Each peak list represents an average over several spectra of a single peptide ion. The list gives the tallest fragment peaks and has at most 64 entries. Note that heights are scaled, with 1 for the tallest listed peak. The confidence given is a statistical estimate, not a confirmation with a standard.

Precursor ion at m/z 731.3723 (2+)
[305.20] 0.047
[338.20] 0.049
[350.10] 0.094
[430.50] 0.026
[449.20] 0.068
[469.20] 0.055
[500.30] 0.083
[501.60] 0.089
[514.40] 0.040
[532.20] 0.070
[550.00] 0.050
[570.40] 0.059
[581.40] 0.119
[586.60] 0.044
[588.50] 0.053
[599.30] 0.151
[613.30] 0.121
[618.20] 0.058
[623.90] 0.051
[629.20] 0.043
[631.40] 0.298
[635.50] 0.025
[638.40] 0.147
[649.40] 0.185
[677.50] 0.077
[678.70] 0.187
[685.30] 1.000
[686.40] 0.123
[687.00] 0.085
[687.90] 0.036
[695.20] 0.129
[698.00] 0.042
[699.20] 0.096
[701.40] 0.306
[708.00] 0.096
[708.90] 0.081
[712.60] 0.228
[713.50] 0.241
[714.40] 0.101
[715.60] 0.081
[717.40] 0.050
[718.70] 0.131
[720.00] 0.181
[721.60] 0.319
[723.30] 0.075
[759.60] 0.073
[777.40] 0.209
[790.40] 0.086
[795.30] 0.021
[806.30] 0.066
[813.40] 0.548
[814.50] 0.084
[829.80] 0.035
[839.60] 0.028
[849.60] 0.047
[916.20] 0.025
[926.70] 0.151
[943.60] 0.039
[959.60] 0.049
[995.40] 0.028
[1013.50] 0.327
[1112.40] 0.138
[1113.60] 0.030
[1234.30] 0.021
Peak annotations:
338.20,y2
685.30,y5
813.40,y6
1013.50,y8
638.40,y10++
350.10,b3
449.20,b4
649.40,b6
777.40,b7
795.30,y6-H2O
995.40,y8-H2O
631.40,b6-H2O
943.60,b9-H2O
686.40,y5 M+1
814.50,y6 M+1
Peptide matches:
* SVYVSIQPSYYR | very strong, 99%
Theoretical neutral mass: 1460.7300 Da | Taxon: Schizosaccharomyces pombe | Residues the ladder does not order: S1-V2, S5-I6, P8-Y10, Y11-R12

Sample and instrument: The sample derives from Schizosaccharomyces pombe. Spectra were acquired by CID fragmentation. Fragments were measured at unit resolution, so match them within 0.5 m/z.